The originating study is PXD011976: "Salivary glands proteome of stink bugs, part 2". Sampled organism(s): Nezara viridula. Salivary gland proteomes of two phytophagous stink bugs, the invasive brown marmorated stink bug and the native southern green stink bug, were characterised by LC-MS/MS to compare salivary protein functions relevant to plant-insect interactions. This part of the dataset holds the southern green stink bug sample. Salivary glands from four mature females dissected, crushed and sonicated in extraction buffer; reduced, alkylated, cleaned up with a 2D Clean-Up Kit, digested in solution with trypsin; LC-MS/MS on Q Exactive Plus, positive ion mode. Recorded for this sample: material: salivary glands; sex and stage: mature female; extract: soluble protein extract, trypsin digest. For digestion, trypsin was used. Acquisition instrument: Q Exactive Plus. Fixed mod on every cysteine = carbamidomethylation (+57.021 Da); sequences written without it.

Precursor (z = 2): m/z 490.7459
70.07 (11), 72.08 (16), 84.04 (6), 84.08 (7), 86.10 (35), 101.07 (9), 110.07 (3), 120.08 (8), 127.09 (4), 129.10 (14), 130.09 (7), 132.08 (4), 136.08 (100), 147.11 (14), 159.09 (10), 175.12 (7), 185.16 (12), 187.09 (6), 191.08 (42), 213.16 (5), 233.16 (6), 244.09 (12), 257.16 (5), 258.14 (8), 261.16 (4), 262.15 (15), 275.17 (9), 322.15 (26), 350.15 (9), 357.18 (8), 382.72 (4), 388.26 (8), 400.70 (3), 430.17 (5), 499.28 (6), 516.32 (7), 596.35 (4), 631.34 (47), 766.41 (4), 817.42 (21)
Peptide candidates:
- YWDQLQK (prob. 99%)
Modified residues: none | Molecular formula: C46H65N11O13 | Calculated mass: 979.4763 Da | Matched intensity: 71% | Bonds covered: 6 of 6 | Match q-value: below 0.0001 | Protein: Nucleolar complex protein 2 homolog (NEZAVI_LOCUS15204, A0A9P0MXL5) | Taxon: Nezara viridula | Order not shown by the fragments: none
Annotation:
m/z 147.11: y1
m/z 275.17: y2
m/z 388.26: y3
m/z 516.32: y4
m/z 631.34: y5
m/z 817.42: y6
m/z 350.15: b2
m/z 129.10: y1-18
m/z 130.09: y1-17
m/z 257.16: y2-18
m/z 258.14: y2-17
m/z 499.28: y4-17
m/z 400.70: y6-17^2
m/z 322.15: a2
m/z 244.09: int DQ
m/z 357.18: int DQL
m/z 430.17: int WDQ
m/z 84.04: Imm-Q-17
m/z 84.08: Imm-K-17
m/z 86.10: Imm-L/I
m/z 101.07: Imm-Q
m/z 136.08: Imm-Y
m/z 159.09: Imm-W